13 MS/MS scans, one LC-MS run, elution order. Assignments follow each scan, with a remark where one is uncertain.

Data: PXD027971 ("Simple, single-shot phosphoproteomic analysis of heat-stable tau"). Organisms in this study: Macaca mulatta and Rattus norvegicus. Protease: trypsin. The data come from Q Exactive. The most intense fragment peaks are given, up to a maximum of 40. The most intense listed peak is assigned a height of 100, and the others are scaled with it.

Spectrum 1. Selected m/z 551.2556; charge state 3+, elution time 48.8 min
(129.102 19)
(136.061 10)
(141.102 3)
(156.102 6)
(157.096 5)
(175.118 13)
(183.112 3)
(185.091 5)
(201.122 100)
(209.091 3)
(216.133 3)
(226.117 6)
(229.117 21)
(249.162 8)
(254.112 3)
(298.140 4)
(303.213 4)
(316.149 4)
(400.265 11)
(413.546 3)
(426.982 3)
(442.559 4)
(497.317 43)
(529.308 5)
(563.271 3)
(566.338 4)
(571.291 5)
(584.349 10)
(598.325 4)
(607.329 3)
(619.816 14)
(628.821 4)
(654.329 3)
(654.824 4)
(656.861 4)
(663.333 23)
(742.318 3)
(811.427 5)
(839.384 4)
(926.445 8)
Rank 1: DISPSKDNMS[+79.9663]PPKR (80%) / DISPS[+79.9663]KDNMSPPKR (20%)
Too few site-determining ions to place the modification firmly.
Ion assignments, assuming the first: y1 = 175.118, y2 = 303.213, y3 = 400.265, y4 = 497.317, y4^2+ = 249.162, b2 = 229.117, b3 = 316.149, y5-H3PO4 = 566.338, y7-H3PO4 = 811.427, y8-H3PO4 = 926.445, y10-H3PO4^2+ = 571.291, y11-H3PO4^2+ = 619.816, y12-H3PO4^2+ = 663.333, b3-H2O = 298.140, b8-H2O = 839.384, a2 = 201.122, int. SP-CO = 157.096, int. SP = 185.091, int. SK = 216.133

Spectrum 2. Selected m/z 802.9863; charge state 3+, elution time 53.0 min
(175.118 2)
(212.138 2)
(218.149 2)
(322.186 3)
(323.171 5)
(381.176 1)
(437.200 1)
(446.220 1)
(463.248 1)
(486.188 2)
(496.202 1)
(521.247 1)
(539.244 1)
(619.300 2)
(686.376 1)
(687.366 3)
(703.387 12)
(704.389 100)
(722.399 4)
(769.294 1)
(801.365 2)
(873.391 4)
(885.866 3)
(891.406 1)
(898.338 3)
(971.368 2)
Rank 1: ESPPQPPADDGSEEPGS[+79.9663]ETSDAK (40%) / ESPPQPPADDGSEEPGSETS[+79.9663]DAK (15%) / ESPPQPPADDGSEEPGSET[+79.9663]SDAK (5%)
Too few site-determining ions to place the modification firmly.
Ion assignments, assuming the first: y2 = 218.149, y9 = 971.368, y9^2+ = 486.188, b5 = 539.244, y9-H3PO4 = 873.391, y9-H3PO4^2+ = 437.200, y18-H3PO4^2+ = 885.866

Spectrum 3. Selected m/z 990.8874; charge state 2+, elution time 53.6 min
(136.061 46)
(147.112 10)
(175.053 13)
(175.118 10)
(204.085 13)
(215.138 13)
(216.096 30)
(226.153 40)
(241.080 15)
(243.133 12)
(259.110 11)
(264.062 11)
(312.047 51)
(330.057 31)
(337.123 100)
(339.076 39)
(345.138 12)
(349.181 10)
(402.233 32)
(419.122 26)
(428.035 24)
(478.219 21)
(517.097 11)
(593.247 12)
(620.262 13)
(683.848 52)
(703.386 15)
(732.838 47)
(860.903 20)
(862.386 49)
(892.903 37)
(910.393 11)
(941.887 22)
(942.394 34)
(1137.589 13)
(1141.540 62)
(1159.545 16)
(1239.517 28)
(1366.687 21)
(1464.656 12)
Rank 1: S[+79.9663]M[+15.9949]SDPKPLS[+79.9663]PTADESSR (85%) / SM[+15.9949]S[+79.9663]DPKPLS[+79.9663]PTADESSR (5%)
Too few site-determining ions to place the modification firmly.
Monoisotopic mass: 1979.7585 Da
Ion assignments, assuming the first: y1 = 175.118, y3 = 349.181, y4 = 478.219, y5 = 593.247, y8 = 862.386, y11 = 1239.517, y11^2+ = 620.262, y13 = 1464.656, y13^2+ = 732.838, b4 = 517.097, y11-H3PO4 = 1141.540, y13-H3PO4 = 1366.687, y13-H3PO4^2+ = 683.848, b4-H3PO4 = 419.122, p-H3PO4^2+ = 941.887, p-H3PO4^2+ iso1 = 942.394

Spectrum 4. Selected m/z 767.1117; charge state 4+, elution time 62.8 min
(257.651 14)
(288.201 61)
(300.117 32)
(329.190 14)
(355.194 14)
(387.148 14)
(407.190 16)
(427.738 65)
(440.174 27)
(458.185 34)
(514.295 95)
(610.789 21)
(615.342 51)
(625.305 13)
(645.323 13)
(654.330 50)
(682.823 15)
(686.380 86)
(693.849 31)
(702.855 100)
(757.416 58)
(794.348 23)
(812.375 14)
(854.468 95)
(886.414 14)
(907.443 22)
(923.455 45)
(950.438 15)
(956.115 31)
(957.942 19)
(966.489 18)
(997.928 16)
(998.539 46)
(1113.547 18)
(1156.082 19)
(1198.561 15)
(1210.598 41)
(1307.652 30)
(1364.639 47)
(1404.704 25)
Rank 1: AQPSDSAPEKGNKS[+79.9663]PSPPPDGSPAATPEIR (55%) / AQPSDSAPEKGNKSPS[+79.9663]PPPDGSPAATPEIR (30%)
Too few site-determining ions to place the modification firmly.
Ion assignments, assuming the first: y2 = 288.201, y4 = 514.295, y4^2+ = 257.651, y5 = 615.342, y6 = 686.380, y7 = 757.416, y8 = 854.468, y8^2+ = 427.738, y11 = 1113.547, y12 = 1210.598, y13 = 1307.652, y13^2+ = 654.330, y14 = 1404.704, y14^2+ = 702.855, y28^3+ = 956.115, y13-H2O^2+ = 645.323, y14-H2O^2+ = 693.849, y23-H3PO4^2+ = 1156.082, int. PSD = 300.117, int. PEK = 355.194, int. PSDS = 387.148, int. PPPD = 407.190, int. PSDSA = 458.185

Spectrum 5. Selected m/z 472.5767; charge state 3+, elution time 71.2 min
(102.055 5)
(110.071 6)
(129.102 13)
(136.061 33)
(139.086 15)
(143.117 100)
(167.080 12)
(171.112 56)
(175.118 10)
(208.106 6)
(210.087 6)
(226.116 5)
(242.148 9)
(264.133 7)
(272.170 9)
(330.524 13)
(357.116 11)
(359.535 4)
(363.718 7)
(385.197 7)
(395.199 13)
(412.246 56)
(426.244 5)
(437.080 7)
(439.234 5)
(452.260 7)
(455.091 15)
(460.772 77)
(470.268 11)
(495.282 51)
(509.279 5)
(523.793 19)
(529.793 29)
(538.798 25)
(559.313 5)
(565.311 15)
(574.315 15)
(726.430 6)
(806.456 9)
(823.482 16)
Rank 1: GLASS[+79.9663]PPGGALRPR (98%)
Monoisotopic mass: 1414.7082 Da
Ion assignments: y1 = 175.118, y2 = 272.170, y7 = 726.430, y7^2+ = 363.718, y8 = 823.482, y8^2+ = 412.246, y9^2+ = 460.772, b2 = 171.112, b3 = 242.148, y8-NH3 = 806.456, y9-NH3^2+ = 452.260, y10-H3PO4^2+ = 495.282, y11-H3PO4^2+ = 538.798, y12-H3PO4^2+ = 574.315, a2 = 143.117

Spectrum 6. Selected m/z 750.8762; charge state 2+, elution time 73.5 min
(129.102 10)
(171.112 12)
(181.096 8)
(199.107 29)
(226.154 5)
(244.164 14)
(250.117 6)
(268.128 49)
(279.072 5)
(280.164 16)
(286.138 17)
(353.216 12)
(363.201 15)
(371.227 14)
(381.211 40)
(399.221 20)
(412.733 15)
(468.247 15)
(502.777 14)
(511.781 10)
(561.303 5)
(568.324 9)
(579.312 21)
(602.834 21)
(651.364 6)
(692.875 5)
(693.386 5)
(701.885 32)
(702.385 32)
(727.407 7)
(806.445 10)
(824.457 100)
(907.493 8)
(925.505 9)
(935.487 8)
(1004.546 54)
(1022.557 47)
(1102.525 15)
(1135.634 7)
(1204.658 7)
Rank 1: TPSLPT[+79.9663]PPTREPK (50%) / TPS[+79.9663]LPTPPTREPK (45%)
Too few site-determining ions to place the modification firmly.
Ion assignments, assuming the first: y2 = 244.164, y6 = 727.407, y7 = 824.457, y7^2+ = 412.733, y9 = 1102.525, b2 = 199.107, b3 = 286.138, b4 = 399.221, y1-H2O = 129.102, y2-H2O = 226.154, y7-H2O = 806.445, y8-H3PO4 = 907.493, y9-H3PO4 = 1004.546, y9-H3PO4^2+ = 502.777, y11-H3PO4 = 1204.658, y11-H3PO4^2+ = 602.834, y12-H3PO4^2+ = 651.364, b2-H2O = 181.096, b3-H2O = 268.128, b4-H2O = 381.211, b6-H3PO4 = 579.312, a2 = 171.112, a4 = 371.227, p-H3PO4^2+ = 701.885, int. PT[+79.9663] = 279.072, p-H3PO4^2+ iso1 = 702.385

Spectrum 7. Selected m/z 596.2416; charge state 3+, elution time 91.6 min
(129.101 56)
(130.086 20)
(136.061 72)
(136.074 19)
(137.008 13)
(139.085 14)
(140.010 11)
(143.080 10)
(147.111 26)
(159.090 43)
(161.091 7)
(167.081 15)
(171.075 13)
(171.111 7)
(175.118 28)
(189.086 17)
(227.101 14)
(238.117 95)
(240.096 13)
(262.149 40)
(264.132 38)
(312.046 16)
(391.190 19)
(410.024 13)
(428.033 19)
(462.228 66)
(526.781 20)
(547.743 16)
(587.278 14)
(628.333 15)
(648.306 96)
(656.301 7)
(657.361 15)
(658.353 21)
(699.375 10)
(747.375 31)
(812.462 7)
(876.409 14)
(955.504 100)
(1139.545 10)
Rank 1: STS[+79.9663]PPPS[+79.9663]PEVWAESR (90%)
Monoisotopic mass: 1785.7012 Da
Ion assignments: y1 = 175.118, y2 = 262.149, y3 = 391.190, y4 = 462.228, y5 = 648.306, y6 = 747.375, y7 = 876.409, b2 = 189.086, y10-H3PO4 = 1139.545, b2-H2O = 171.075, a2 = 161.091, imm. W = 159.090

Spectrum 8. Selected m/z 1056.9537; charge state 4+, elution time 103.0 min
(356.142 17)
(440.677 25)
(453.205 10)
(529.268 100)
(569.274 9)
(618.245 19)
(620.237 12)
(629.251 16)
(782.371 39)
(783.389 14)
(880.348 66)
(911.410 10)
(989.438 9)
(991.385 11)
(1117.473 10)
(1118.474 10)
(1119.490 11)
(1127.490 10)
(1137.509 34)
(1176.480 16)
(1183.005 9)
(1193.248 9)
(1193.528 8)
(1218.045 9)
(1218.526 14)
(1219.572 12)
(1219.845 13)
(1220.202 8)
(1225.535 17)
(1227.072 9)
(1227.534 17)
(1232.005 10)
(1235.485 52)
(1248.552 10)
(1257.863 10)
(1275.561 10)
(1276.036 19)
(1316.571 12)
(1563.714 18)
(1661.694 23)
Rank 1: ASQPS[+79.9663]PPAHEAGYSTLAQSYTSDHPSELPEEPSS[+79.9663]PQER (40%) / ASQPS[+79.9663]PPAHEAGYSTLAQSYTSDHPSELPEEPS[+79.9663]SPQER (10%) / AS[+79.9663]QPSPPAHEAGYSTLAQSYTSDHPSELPEEPSS[+79.9663]PQER (5%)
Too few site-determining ions to place the modification firmly.
Ion assignments, assuming the first: y4 = 529.268, y7 = 880.348, y7^2+ = 440.677, y10 = 1235.485, y10^2+ = 618.245, y14 = 1661.694, y20^2+ = 1176.480, y22^2+ = 1276.036, y33^3+ = 1225.535, y7-H3PO4 = 782.371, y8-H3PO4 = 911.410, y8-H2O = 991.385, y10-H3PO4 = 1137.509, y14-H3PO4 = 1563.714, y20-H3PO4^2+ = 1127.490, y21-NH3^2+ = 1232.005, b5-H3PO4 = 453.205, b13-H3PO4 = 1275.561, int. PEE = 356.142

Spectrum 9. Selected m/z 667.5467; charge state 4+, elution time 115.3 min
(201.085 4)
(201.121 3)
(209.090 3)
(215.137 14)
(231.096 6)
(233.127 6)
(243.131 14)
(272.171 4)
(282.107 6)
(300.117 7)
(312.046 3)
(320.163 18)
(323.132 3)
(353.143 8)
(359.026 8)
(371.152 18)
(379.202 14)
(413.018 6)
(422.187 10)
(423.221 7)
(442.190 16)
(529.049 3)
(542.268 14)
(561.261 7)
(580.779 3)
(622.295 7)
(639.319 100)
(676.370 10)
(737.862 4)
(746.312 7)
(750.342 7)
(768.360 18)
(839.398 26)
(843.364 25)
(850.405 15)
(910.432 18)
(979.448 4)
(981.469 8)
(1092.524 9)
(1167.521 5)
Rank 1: ESTAAYQTSSS[+79.9663]PPIDAAAAEPYGFR (55%) / ESTAAYQTSS[+79.9663]SPPIDAAAAEPYGFR (10%) / ESTAAYQTS[+79.9663]SSPPIDAAAAEPYGFR (10%) / ESTAAYQT[+79.9663]SSSPPIDAAAAEPYGFR (5%)
Too few site-determining ions to place the modification firmly.
Ion assignments, assuming the first: y3 = 379.202, y4 = 542.268, y5 = 639.319, y5^2+ = 320.163, y6 = 768.360, y7 = 839.398, y8 = 910.432, y9 = 981.469, y11 = 1167.521, y14^2+ = 737.862, y5-NH3 = 622.295, y6-H2O = 750.342, b3-H2O = 300.117, b4-H2O = 371.152, b5-H2O = 442.190, int. AE = 201.085, int. PPID = 423.221

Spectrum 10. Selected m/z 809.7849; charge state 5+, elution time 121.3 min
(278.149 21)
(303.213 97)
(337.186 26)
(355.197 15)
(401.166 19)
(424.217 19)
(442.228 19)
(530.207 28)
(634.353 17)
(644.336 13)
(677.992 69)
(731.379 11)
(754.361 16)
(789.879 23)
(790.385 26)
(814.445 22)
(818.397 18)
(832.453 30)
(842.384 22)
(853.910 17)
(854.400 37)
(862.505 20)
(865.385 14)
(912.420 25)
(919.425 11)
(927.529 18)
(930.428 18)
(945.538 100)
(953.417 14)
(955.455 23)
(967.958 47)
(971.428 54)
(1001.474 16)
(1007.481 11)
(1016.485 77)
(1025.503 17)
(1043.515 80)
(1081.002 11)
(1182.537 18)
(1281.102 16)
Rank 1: T[+79.9663]PPKDLPTIPGVTSPTSDEPPMQASQSHLHSSPEDKR (90%)
Monoisotopic mass: 4043.8936 Da
Ion assignments: y2 = 303.213, y5 = 644.336, y6 = 731.379, y7 = 818.397, y8 = 955.455, y13^2+ = 754.361, y14^2+ = 789.879, y15^2+ = 853.910, y16^2+ = 919.425, y17^2+ = 967.958, y18^2+ = 1016.485, y18^3+ = 677.992, y19^2+ = 1081.002, y23^2+ = 1281.102, y23^3+ = 854.400, y28^3+ = 1001.474, b8 = 930.428, b9 = 1043.515, b19^2+ = 1007.481, b3-H3PO4 = 278.149, b6-H3PO4 = 634.353, b8-H3PO4 = 832.453, b8-H2O = 912.420, b9-H3PO4 = 945.538, b9-H2O = 1025.503, int. PGVT = 355.197, int. PTSD = 401.166, int. PGVTS = 442.228, int. PTSDE = 530.207, y14^2+ iso1 = 790.385

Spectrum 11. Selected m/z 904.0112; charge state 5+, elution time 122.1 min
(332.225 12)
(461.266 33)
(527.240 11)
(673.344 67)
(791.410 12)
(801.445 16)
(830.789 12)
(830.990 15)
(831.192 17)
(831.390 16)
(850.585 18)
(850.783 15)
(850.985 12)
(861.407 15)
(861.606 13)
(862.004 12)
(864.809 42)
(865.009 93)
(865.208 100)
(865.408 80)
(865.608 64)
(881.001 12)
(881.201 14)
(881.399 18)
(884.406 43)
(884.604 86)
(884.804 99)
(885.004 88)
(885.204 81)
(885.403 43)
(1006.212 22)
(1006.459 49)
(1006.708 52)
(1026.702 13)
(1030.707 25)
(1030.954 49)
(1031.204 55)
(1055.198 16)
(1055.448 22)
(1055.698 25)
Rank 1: not identified

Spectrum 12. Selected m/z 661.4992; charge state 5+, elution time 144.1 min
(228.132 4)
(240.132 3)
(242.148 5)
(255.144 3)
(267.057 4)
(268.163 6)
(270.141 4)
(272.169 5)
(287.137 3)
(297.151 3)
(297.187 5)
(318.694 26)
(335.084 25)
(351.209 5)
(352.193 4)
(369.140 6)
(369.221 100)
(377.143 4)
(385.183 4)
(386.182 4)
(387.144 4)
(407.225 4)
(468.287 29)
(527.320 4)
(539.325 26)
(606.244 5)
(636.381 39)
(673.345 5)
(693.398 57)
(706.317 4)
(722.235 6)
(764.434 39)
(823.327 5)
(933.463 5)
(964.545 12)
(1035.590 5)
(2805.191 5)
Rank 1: ETSS[+79.9663]PAS[+79.9663]PQNLQSDTPAFSYASLAGPAVPPR (25%) / ETSS[+79.9663]PASPQNLQSDT[+79.9663]PAFSYASLAGPAVPPR (10%) / ETSS[+79.9663]PASPQNLQSDTPAFS[+79.9663]YASLAGPAVPPR (10%) / ETS[+79.9663]SPAS[+79.9663]PQNLQSDTPAFSYASLAGPAVPPR (5%)
Too few site-determining ions to place the modification firmly.
Ion assignments, assuming the first: y2 = 272.169, y3 = 369.221, y4 = 468.287, y5 = 539.325, y6 = 636.381, y6^2+ = 318.694, y7 = 693.398, y8 = 764.434, y10 = 964.545, y11 = 1035.590, y2-NH3 = 255.144, y3-H2O = 351.209, y3-NH3 = 352.193, b4-H3PO4 = 387.144, b7-H3PO4 = 722.235, int. NL = 228.132, int. LQ = 242.148, int. PAV = 268.163, int. TPA = 270.141, int. AGPA = 297.151

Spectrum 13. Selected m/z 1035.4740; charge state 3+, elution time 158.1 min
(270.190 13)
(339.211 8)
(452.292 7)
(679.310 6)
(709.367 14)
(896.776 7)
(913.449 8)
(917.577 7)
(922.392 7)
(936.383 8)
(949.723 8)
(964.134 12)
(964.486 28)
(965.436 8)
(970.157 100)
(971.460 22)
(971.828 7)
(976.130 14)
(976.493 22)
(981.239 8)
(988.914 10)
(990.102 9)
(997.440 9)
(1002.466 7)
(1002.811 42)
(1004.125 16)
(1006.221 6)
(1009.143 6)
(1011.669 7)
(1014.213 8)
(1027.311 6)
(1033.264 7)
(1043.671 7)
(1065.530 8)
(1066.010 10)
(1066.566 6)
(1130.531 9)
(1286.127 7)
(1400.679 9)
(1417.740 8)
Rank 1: RLS[+79.9663]LES[+79.9663]EGANEGAAAAPELSALEEAFRR (60%)
Ion assignments: y12 = 1417.740, y12^2+ = 709.367, y21^2+ = 1065.530, b2 = 270.190, b5 = 679.310, b3-H3PO4 = 339.211, b4-H3PO4 = 452.292, p-H3PO4^3+ = 1002.811